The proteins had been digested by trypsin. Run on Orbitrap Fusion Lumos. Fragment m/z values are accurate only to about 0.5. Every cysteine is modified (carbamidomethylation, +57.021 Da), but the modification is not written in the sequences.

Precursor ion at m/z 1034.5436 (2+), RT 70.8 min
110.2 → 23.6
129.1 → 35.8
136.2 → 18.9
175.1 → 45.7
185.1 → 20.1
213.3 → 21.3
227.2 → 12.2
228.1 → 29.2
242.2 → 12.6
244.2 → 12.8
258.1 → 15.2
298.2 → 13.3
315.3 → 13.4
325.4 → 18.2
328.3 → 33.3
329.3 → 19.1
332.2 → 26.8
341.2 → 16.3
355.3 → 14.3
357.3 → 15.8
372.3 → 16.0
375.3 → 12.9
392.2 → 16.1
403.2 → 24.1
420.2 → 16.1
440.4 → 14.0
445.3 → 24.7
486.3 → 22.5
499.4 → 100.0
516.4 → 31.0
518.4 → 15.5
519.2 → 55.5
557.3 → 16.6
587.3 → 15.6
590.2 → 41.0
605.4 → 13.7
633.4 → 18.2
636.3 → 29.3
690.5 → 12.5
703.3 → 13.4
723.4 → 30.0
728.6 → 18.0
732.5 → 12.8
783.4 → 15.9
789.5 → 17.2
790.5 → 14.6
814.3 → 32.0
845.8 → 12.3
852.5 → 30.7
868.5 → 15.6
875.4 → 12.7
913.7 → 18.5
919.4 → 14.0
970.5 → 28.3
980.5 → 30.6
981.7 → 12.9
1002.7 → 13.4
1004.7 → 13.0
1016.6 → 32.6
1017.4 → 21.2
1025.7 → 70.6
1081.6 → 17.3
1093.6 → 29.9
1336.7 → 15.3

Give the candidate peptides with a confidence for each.
KIEDFVNELKESHPNLR
Estimated confidence: secure, 99%

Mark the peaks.
ion	m/z
y1 +R	175.1
y4 +PNL	499.4
y5 +H	636.3
y6 +S	723.4
y7 +E	852.5
y8 +K	980.5
y9 +L	1093.6
y11 +NE	1336.7
y16 2+	970.5
b2 +KI	242.2
b4 +ED	486.3
b5 +F	633.4
b6 +V	732.5
a5	605.4
p-H2O 2+	1025.7
imm(H)	110.2
y8 M+1	981.7

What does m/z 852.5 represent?
For m/z 852.5, the assignment is y7: the last 7 residues (ESHPNLR), charge 1+.